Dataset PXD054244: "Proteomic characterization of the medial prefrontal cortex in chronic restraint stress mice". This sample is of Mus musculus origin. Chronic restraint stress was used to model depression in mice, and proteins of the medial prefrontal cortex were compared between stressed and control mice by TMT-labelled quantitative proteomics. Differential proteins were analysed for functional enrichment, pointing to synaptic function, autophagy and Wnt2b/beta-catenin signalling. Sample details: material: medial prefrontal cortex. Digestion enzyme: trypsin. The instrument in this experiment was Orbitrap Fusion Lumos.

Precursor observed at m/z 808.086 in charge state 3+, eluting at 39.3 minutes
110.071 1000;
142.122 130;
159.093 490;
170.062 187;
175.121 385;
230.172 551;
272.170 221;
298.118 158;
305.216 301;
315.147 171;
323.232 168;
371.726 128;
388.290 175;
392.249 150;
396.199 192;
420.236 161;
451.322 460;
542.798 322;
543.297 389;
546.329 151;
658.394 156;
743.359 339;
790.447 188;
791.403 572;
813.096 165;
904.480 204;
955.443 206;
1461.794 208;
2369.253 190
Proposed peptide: (tmtpro)-DEQNLLLVHTPDMPENPR
Confidence in the match: probable
Modified residues: a TMTpro tag on the N-terminus; Elemental formula: C98[13C]7H169N27[15N]2O34S; Cleavages seen: 6 of 17; Precursor neutral mass: 2421.236 Da; Order not fixed by the main ion series: D1-N4, L6-T10, P11-D12, M13-N16
Matched peaks:
* 110.07 = immonium H
* 175.12 = y1+
* 272.17 = y2+
* 305.22 = cleaved tag
* 392.25 = a1+
* 743.36 = y6+
* 791.40 = b4+
* 904.48 = b5+
* 955.44 = y8+